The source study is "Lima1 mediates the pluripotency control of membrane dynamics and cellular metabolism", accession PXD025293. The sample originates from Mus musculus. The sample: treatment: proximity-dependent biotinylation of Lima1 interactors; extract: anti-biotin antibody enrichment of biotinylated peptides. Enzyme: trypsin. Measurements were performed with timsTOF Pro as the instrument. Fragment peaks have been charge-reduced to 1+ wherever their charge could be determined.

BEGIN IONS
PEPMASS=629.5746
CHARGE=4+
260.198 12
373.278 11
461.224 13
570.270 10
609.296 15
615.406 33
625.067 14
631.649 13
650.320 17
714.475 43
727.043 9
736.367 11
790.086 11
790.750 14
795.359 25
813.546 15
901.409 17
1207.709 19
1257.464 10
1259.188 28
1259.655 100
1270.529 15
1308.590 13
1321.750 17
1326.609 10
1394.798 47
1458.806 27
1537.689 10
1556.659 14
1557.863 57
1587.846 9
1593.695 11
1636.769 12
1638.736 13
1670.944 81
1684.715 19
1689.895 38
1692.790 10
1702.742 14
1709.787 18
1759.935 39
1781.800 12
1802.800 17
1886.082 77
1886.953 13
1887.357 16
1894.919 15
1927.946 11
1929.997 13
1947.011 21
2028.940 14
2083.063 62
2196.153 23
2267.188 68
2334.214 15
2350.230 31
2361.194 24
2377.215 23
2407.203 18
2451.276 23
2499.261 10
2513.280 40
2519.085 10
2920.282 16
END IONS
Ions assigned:
* 2267.188 = y19
* 2083.063 = y17
* 714.475 = y6
* 1759.935 = y15
* 615.406 = y5
* 2350.230 = y20-H2O
* 1458.806 = y12
* 2196.153 = y18
* 1207.709 = y10
* 1684.715 = b14-H2O
* 901.409 = b15²⁺
* 1321.750 = y11
* 813.546 = y7
* 625.067 = p-H2O⁴⁺
* 1702.742 = b14
* 1556.659 = b13-NH3
* 1308.590 = b11
* 1638.736 = b14-CH4SO
* 260.198 = y2
* 373.278 = y3
* 790.086 = y20³⁺
* 570.270 = b5
* 1587.846 = y13
Top hit: M[Oxidation]TALHWATEHNHQEVVELLIK
Conf.: confident, 99%
Elemental formula: C112H175N31O33S
Precursor mass error: +0.1 ppm
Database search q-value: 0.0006
Species: Mus musculus